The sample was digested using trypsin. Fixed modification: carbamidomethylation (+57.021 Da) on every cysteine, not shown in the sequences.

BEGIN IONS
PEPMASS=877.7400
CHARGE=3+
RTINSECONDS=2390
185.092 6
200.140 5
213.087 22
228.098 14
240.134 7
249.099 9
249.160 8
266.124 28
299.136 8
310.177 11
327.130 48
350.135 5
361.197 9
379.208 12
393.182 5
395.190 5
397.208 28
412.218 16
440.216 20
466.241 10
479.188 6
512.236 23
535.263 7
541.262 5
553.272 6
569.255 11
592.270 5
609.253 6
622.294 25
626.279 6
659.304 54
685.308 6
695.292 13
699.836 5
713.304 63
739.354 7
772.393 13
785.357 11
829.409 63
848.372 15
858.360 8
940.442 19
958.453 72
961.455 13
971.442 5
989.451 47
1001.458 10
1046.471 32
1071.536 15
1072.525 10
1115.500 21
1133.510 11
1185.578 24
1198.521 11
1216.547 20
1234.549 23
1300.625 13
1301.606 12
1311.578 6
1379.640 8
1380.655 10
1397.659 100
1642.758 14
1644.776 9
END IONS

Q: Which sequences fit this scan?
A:
1. HQLSSCYIGSTPDNIEGIFDSYK (prob. 0.99)

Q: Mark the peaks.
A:
  185.092 internal PD-CO
  213.087 internal PD
  249.099 b2-NH3
  266.124 b2
  310.177 y2
  327.130 internal PDN
  350.135 internal FDS
  361.197 b3-H2O
  379.208 b3
  397.208 y3
  440.216 internal PDNI
  466.241 b4
  512.236 y4
  535.263 b5-H2O
  553.272 b5
  569.255 internal PDNIE
  626.279 internal PDNIEG
  659.304 y5
  685.308 a6
  695.292 b6-H2O
  713.304 b6
  772.393 y6
  829.409 y7
  858.360 b7-H2O
  940.442 y8-H2O
  958.453 y8
  961.455 a8
  971.442 b8-H2O
  989.451 b8
  1046.471 b9
  1071.536 y9
  1072.525 y9 isotope
  1115.500 b10-H2O
  1133.510 b10
  1185.578 y10
  1216.547 b11-H2O
  1234.549 b11
  1379.640 y12-H2O
  1380.655 y12-H2O isotope
  1397.659 y12
  1642.758 y15

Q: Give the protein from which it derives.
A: Ribonucleoside-diphosphate reductase subunit alpha (nrdA, P55982, Helicobacter pylori), residues 211 to 233.